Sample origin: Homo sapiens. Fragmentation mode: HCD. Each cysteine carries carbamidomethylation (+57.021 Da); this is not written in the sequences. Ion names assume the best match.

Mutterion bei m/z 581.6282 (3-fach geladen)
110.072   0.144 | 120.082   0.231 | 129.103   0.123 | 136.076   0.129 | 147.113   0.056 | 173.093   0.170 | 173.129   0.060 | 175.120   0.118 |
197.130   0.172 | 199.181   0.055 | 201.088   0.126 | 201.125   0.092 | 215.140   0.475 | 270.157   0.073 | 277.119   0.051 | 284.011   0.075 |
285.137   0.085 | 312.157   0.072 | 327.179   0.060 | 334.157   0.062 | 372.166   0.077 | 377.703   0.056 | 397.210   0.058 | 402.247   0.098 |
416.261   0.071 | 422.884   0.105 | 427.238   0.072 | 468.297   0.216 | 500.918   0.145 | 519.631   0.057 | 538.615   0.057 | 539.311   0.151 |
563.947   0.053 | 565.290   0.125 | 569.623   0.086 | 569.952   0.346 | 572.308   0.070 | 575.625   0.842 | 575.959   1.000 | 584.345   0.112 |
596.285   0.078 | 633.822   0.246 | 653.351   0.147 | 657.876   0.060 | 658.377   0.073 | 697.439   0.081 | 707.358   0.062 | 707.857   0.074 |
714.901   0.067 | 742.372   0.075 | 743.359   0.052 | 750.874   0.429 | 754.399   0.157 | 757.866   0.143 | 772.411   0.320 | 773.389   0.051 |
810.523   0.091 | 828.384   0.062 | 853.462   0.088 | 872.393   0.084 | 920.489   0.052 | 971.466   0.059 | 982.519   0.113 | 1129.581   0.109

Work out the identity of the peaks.
- 175.120: y(1) +R
- 402.247: y(3) +NI
- 539.311: y(4) +H
- 270.157: y(4)^2
- 653.351: y(5) +N
- 327.179: y(5)^2
- 754.399: y(6) +T
- 377.703: y(6)^2
- 853.462: y(7) +V
- 427.238: y(7)^2
- 982.519: y(8) +E
- 1129.581: y(9) +F
- 565.290: y(9)^2
- 633.822: y(10)^2 +H
- 707.358: y(11)^2 +F
- 750.874: y(12)^2 +S
- 500.918: y(12)^3
- 538.615: y(13)^3 +I
- 312.157: b(3)-H2O
- 596.285: b(5)-H2O
- 743.359: b(6)-H2O
- 872.393: b(7)-H2O
- 971.466: b(8)-H2O
- 215.140: a(2)
- 575.625: precursor-H2O^3
- 173.129: int IS-CO
- 201.125: int IS
- 277.119: int FE
- 285.137: int FH
- 372.166: int SFH
- 110.072: immonium H
- 120.082: immonium F
- 575.959: precursor-H2O^3 13C
- 707.857: y(11)^2 13C

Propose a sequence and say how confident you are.
EISFHFEVTNHNIR
Estimated probability: 99%
Not ruled out: none